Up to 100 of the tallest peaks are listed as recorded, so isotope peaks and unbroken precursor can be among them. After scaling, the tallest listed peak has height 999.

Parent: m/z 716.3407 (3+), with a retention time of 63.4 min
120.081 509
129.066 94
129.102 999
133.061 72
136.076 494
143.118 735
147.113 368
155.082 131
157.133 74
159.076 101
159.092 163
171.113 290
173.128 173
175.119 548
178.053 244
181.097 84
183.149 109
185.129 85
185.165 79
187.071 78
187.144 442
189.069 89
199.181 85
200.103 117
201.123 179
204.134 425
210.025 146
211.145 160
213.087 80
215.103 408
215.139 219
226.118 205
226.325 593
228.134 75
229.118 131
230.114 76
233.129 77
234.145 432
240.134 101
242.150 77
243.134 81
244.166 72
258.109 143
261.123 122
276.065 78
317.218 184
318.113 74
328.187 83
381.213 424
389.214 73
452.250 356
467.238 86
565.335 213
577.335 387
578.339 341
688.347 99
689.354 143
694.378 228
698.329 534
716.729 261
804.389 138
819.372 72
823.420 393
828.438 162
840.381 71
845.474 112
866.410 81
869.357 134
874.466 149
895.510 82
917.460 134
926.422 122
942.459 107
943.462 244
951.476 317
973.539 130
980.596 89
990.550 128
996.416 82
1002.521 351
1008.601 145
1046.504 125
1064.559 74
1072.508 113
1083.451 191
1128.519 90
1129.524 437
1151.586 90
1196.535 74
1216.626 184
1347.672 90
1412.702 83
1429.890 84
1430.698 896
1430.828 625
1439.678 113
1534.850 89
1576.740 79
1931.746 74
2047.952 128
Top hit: VDLENHC(cam)QSLQEELAFSK
Assignment confidence: 99%
Other candidates: none found
PTMs: carbamidomethylation on C7
Explained intensity: 28%
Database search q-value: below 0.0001
Neutral mass: 2146.000 Da
Matched peaks: 120.081 (F immonium), 129.102 (y1-H2O), 147.113 (y1), 215.103 (b2), 234.145 (y2), 328.187 (b3), 381.213 (y3), 452.250 (y4), 467.238 (y8-H2O(2+)), 565.335 (y5), 694.378 (y6), 823.420 (y7), 951.476 (y8), 996.416 (b8), 1064.559 (y9), 1083.451 (b9), 1151.586 (y10), 1196.535 (b10), 1439.678 (y12), 1576.740 (y13), 2047.952 (y17)
Likely also present: GIMGEDSYPYIGK [z=2] - 171.113 (b2), 204.134 (y2), 317.218 (y3), 577.335 (y5), 942.459 (y8), 1128.519 (y10)

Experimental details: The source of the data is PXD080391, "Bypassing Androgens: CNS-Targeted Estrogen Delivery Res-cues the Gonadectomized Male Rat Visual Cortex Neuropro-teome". Material from Rattus norvegicus was analysed. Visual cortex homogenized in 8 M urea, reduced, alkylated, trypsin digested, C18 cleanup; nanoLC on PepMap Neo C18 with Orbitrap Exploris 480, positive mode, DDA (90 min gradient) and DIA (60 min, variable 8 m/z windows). Sample conditions: strain: Brown Norway; material: visual cortex. Enzyme: trypsin. Which instrument? Orbitrap Exploris 480.